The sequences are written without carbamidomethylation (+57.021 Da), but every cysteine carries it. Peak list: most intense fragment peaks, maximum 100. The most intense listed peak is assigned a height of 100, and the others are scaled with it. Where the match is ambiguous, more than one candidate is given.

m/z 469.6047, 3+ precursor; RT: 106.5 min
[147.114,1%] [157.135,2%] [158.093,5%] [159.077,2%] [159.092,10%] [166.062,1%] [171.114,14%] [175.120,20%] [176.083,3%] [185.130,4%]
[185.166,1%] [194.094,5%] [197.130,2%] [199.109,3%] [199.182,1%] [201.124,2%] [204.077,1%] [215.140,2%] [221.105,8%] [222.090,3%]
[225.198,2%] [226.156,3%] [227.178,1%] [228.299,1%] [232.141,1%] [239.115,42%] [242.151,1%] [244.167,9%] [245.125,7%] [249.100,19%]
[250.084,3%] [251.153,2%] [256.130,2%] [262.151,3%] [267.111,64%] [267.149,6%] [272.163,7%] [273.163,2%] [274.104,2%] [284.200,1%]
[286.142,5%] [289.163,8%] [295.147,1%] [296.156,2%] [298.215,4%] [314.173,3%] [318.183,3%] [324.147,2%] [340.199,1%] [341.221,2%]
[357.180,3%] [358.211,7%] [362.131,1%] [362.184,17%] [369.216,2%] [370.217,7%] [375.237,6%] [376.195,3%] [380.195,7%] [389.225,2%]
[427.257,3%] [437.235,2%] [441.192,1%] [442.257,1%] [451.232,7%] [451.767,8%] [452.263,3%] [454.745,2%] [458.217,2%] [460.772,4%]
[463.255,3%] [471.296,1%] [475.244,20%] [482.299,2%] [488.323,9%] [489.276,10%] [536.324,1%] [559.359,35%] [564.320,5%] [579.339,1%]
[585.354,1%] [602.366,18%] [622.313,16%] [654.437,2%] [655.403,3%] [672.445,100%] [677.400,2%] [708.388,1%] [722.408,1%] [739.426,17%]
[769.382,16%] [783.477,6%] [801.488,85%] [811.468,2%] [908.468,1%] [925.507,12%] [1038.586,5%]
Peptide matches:
1. PTGILWHLLSNR	0.99
Formula: C65H103N19O16; Theoretical neutral mass: 1405.7830 Da; Error: +6.6 ppm; Bonds covered: 10 of 11; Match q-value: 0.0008; Protein: Methenyltetrahydrofolate synthase domain-containing protein (A0A8R2AK25); Location: 242-253; Neutral mass: 1405.792 Da; Order not fixed by the main ion series: P1-T2
Fragment annotation: 175.120 y1; 289.163 y2; 376.195 y3; 489.276 y4; 602.366 y5; 739.426 y6; 370.217 y6++; 925.507 y7; 463.255 y7++; 1038.586 y8; 199.109 b2; 256.130 b3; 369.216 b4; 482.299 b5; 158.093 y1-NH3; 908.468 y7-NH3; 454.745 y7-NH3++; 171.114 a2; 341.221 a4; 159.092 imm(W)

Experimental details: In terms of species, the sample is from Bombyx mori. Conditions of this sample: material: whole animal; time: egg, freshly laid (white); stage: egg. Enzymatic digestion was performed using trypsin. Acquired on Orbitrap Exploris 480 with HCD.